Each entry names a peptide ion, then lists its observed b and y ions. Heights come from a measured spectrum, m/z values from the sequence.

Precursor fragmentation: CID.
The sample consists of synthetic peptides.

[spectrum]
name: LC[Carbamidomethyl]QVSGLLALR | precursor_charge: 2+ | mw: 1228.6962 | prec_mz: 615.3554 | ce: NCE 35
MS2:
<p m="956.59" h="1000"/> y9
<p m="729.46" h="844"/> y7
<p m="828.53" h="481"/> y8
<p m="642.43" h="448"/> y6
<p m="274.12" h="410"/> b2
<p m="501.25" h="375"/> b4
<p m="359.24" h="274"/> y3
<p m="472.32" h="249"/> y4
<p m="558.81" h="223"/> y10^2
<p m="871.47" h="212"/> b8
<p m="402.18" h="206"/> b3
<p m="758.39" h="173"/> b7
<p m="588.28" h="173"/> b5
<p m="942.51" h="150"/> b9
<p m="1055.59" h="130"/> b10
<p m="288.20" h="116"/> y2
<p m="585.41" h="104"/> y5
<p m="478.80" h="60"/> y9^2
<p m="645.30" h="38"/> b6
<p m="175.12" h="19"/> y1
<p m="1116.62" h="9"/> y10
<p m="293.21" h="5"/> y5^2
<p m="365.23" h="4"/> y7^2

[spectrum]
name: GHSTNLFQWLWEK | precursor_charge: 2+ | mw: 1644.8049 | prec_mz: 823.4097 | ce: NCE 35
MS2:
<p m="1451.73" h="1000"/> y11
<p m="1036.53" h="729"/> y7
<p m="1364.70" h="681"/> y10
<p m="1184.58" h="567"/> b10
<p m="761.40" h="444"/> y5
<p m="462.23" h="415"/> y3
<p m="1149.61" h="327"/> y8
<p m="575.31" h="312"/> y8^2
<p m="575.32" h="312"/> y4
<p m="885.42" h="305"/> b8
<p m="610.29" h="298"/> b6
<p m="889.46" h="295"/> y6
<p m="1370.66" h="265"/> b11
<p m="1263.65" h="257"/> y9
<p m="1071.50" h="245"/> b9
<p m="757.36" h="212"/> b7
<p m="1499.71" h="147"/> b12
<p m="282.12" h="66"/> b3
<p m="794.90" h="65"/> y12^2
<p m="497.21" h="57"/> b5
<p m="276.16" h="50"/> y2
<p m="750.36" h="43"/> b12^2
<p m="383.17" h="21"/> b4
<p m="685.84" h="18"/> b11^2
<p m="445.23" h="14"/> y6^2
<p m="726.37" h="10"/> y11^2
<p m="632.33" h="5"/> y9^2
<p m="536.25" h="5"/> b9^2
<p m="682.85" h="4"/> y10^2
<p m="518.77" h="3"/> y7^2
<p m="379.19" h="3"/> b7^2
<p m="305.65" h="2"/> b6^2

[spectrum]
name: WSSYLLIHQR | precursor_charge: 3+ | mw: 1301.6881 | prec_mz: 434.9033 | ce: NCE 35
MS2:
<p m="515.30" h="1000"/> y8^2
<p m="558.81" h="735"/> y9^2
<p m="471.78" h="191"/> y7^2
<p m="440.24" h="160"/> y3
<p m="333.71" h="141"/> y5^2
<p m="390.25" h="112"/> y6^2
<p m="553.32" h="91"/> y4
<p m="274.12" h="90"/> b2
<p m="277.16" h="76"/> y4^2
<p m="220.62" h="70"/> y3^2
<p m="303.18" h="61"/> y2
<p m="666.40" h="31"/> y5
<p m="564.80" h="18"/> b9^2
<p m="361.15" h="18"/> b3
<p m="175.12" h="18"/> y1
<p m="500.77" h="10"/> b8^2
<p m="750.38" h="9"/> b6
<p m="637.30" h="6"/> b5
<p m="779.49" h="5"/> y6
<p m="942.55" h="2"/> y7
<p m="524.21" h="2"/> b4
<p m="863.47" h="1"/> b7
<p m="1000.53" h="1"/> b8